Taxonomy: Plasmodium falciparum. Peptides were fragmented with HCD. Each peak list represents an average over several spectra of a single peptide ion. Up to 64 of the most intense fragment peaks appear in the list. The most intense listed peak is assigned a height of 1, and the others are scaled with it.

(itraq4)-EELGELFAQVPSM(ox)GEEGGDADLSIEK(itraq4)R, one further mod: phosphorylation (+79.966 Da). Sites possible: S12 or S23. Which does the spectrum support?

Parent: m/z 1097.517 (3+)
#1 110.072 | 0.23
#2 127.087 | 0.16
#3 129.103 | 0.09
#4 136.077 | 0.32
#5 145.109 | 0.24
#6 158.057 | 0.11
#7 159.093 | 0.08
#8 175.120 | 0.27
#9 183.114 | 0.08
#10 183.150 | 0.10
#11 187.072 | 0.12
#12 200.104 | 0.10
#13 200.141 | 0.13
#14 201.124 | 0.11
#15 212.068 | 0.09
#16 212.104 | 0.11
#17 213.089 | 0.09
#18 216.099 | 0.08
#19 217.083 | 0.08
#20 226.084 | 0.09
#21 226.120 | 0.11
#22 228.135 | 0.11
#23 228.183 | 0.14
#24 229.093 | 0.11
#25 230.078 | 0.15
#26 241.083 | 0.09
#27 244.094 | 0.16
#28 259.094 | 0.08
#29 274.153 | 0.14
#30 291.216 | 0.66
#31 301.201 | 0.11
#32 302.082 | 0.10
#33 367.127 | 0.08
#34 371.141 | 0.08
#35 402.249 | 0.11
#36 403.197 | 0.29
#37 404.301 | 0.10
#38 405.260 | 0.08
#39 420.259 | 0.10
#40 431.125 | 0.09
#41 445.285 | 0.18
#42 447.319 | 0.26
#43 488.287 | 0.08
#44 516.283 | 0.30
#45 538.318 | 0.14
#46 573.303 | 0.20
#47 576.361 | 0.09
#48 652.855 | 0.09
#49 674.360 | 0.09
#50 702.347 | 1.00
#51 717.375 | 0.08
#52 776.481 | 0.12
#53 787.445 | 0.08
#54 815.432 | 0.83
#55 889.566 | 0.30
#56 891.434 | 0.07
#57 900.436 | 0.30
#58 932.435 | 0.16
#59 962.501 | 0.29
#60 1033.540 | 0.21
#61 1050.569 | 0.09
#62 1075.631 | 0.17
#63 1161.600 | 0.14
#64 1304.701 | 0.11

For y6 2+ at 445.285, y6 at 889.566 and y8 at 1075.631, S12 gives a match and placement on S23 gives none. S12 is the modified position, so the peptide reads (itraq4)-EELGELFAQVPS(ph)M(ox)GEEGGDADLSIEK(itraq4)R.

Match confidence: 0.99
Identified fragments: 145.109 (whole tag), 175.120 (y1), 183.114 (internal LS-H2O), 187.072 (internal GE), 200.104 (internal AQ), 200.141 (internal QV-CO), 201.124 (internal LS), 226.084 (internal EGG-H2O), 228.135 (internal QV), 230.078 (internal GGD), 241.083 (internal EE-H2O), 244.094 (internal EGG), 259.094 (internal EE), 274.153 (b1), 402.249 (internal EK(itraq4)), 403.197 (b2), 445.285 (y6 2+), 447.319 (y2), 488.287 (a3), 516.283 (b3), 538.318 (y8 2+), 573.303 (b4), 576.361 (y3), 652.855 (y11 2+), 674.360 (a5), 702.347 (b5), 717.375 (y12 2+), 776.481 (y5), 787.445 (a6), 815.432 (b6), 889.566 (y6), 962.501 (b7), 1033.540 (b8), 1075.631 (y8), 1161.600 (b9), 1304.701 (y11)